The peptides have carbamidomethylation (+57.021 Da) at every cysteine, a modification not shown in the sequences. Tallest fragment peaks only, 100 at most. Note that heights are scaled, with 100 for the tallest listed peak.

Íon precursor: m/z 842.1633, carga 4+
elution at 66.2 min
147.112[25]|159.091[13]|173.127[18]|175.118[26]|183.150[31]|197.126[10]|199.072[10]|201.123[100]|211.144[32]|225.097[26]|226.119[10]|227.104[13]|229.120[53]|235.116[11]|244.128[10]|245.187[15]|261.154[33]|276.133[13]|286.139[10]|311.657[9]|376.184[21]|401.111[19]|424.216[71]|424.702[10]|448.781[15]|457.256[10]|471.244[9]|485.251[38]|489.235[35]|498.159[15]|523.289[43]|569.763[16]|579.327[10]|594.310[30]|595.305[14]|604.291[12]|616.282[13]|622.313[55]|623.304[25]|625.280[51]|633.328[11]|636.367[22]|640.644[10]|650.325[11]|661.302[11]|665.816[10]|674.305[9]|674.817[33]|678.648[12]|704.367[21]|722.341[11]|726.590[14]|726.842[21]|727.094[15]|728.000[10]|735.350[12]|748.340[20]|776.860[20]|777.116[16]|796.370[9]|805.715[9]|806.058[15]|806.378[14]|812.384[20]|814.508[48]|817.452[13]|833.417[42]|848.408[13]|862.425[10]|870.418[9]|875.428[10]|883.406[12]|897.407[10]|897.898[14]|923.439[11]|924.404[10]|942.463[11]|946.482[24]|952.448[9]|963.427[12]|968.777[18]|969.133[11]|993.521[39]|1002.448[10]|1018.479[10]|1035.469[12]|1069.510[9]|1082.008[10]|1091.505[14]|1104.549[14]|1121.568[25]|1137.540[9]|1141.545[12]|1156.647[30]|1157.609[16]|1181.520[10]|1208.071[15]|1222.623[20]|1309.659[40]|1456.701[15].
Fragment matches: 245.187 is y2, 225.097 is b2, 485.251 is b4, 622.313 is b5, 311.657 is b5++, 848.408 is b7, 424.702 is b7++, 963.427 is b8, 625.280 is b11++, 674.817 is b12++, 748.340 is b13++, 812.384 is b14++, 678.648 is b18+++, 1208.071 is b21++, 805.715 is b21+++, 604.291 is b5-H2O, 616.282 is b11-H2O++, 665.816 is b12-H2O++, 1082.008 is b19-H2O++, 457.256 is a4, 594.310 is a5
Sequence: HSLFHPEDTGQVFQVSHSFPHPLYDMSLL 90%
PTMs: none
Formula: C155H221N39O44S
Calculated mass: 3364.5975 Da
Mass error: +7.9 ppm
Intensity explained: 22%
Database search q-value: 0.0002
Protein match: Prostate-specific antigen (KLK3, P07288)
Protein positions: 78-106
Measured neutral mass: 3364.624 Da

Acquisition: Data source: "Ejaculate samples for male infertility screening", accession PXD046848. The biological material was derived from Homo sapiens. enzyme=trypsin. The instrument used was Q Exactive HF.